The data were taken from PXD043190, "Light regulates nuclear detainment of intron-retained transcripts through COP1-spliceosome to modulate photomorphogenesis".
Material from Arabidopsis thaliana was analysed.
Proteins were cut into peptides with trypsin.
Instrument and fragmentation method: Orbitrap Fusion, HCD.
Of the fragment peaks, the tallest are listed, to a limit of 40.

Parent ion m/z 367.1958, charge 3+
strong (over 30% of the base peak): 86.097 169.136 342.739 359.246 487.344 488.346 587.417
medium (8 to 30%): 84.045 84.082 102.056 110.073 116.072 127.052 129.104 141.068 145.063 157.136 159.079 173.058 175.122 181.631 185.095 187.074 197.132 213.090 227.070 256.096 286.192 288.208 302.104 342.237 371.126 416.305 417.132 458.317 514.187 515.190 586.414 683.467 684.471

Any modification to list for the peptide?
Yes, record cyclisation to pyroglutamate on the N-terminus.

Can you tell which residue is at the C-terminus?
Arginine, R.

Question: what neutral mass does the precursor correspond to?
Applying (m/z − 1.00728) × 3 yields 1098.566 Da.

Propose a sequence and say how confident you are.
(pyro)-QSEEGKVALR (99%)

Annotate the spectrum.
a1 84.05 | K-NH3 immonium 84.08 | L/I immonium 86.10 | E immonium 102.06 | y1 175.12 | y2 288.21 | y3 359.25 | y4 458.32 | b5 514.19 | y5 586.41

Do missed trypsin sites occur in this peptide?
1, after K6.

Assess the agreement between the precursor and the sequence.
The calculated m/z comes out at 367.1963, for an error of -1.2 ppm.